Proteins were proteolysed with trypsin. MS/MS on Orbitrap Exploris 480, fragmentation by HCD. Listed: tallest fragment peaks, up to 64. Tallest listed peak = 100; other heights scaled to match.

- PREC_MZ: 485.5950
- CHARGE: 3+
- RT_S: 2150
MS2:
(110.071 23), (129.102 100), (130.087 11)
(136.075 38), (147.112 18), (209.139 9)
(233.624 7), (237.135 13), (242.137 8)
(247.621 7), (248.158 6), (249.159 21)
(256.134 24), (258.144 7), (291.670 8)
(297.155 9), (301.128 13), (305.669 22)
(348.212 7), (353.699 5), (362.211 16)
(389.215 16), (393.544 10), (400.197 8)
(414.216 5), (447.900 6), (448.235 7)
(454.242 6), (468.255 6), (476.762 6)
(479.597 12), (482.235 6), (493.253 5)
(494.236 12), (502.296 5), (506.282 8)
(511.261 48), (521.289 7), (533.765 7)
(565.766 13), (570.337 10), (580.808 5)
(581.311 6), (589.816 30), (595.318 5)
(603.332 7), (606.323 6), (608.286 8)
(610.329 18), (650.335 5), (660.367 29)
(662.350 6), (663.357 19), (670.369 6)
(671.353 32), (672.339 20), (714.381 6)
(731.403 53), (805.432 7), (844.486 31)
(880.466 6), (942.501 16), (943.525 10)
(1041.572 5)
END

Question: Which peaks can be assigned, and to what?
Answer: y(1) +K 147.112, y(2) +T 248.158, y(7) 805.432, y(8) +H 942.501, y(9) +V 1041.572, y(9) 2+ 521.289, y(10) 2+ +H 589.816, y(10) 3+ 393.544, y(11) 2+ +Y 671.353, y(11) 3+ 447.900, b(3) +IYH 414.216, b(5) +VH 650.335, y(1)-H2O 129.102, y(1)-NH3 130.087, y(10)-H2O 2+ 580.808, y(10)-NH3 2+ 581.311, y(11)-H2O 2+ 662.350, b(10)-H2O 2+ 595.318, a(2) 249.159, p-H2O 3+ 479.597, internal YHV 400.197, internal HTDK 482.235, H immonium 110.071, Y immonium 136.075, y(11) 3+ iso1 448.235

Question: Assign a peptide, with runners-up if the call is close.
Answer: IYHVHTDKNVTK
Reliability: firm, 99%